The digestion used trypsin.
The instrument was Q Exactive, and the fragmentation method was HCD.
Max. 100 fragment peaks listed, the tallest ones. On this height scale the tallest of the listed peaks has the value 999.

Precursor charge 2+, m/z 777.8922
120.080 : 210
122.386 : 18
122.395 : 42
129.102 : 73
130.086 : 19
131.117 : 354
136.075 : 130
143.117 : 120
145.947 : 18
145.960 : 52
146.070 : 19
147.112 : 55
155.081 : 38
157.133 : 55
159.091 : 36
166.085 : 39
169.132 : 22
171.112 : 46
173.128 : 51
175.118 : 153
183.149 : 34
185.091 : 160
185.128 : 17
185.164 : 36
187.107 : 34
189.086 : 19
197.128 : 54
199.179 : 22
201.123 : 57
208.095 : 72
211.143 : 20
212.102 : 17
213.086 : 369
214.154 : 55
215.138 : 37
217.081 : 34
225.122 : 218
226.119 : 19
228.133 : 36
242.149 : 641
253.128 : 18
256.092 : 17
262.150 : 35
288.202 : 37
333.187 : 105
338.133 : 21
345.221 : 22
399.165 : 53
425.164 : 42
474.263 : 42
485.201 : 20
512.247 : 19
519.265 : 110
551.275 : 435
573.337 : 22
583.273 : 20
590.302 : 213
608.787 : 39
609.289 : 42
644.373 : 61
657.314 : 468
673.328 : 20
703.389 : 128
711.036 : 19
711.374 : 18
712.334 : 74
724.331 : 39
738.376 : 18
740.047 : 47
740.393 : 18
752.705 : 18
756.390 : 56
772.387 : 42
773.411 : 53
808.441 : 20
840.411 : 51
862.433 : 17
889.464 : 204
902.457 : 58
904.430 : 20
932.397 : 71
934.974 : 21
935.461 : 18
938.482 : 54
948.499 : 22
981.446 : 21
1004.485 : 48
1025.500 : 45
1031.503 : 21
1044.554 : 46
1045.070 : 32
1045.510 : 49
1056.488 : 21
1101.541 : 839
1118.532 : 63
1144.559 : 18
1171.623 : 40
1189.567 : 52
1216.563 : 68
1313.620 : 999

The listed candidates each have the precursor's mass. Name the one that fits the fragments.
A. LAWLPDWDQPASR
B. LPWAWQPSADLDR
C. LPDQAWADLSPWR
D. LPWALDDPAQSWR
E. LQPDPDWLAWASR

E fits best.

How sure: high
Identified fragments:
157.133: int(LA-CO)
159.091: imm(W)
175.118: y1
185.091: int(PD-CO)
185.128: int(LA)
213.086: int(PD)
214.154: a2
225.122: b2-NH3
226.119: int(QP)
242.149: b2
262.150: y2
333.187: y3
399.165: int(PDW)
425.164: int(PDPD)
512.247: int(PDWL)
519.265: y4
551.275: b5
590.302: y5
608.787: y10++
609.289: y10++ isotope
657.314: y11++
703.389: y6
712.334: y12-H2O++
724.331: int(PDPDWL)
889.464: y7
1004.485: y8
1101.541: y9
1216.563: y10
1313.620: y11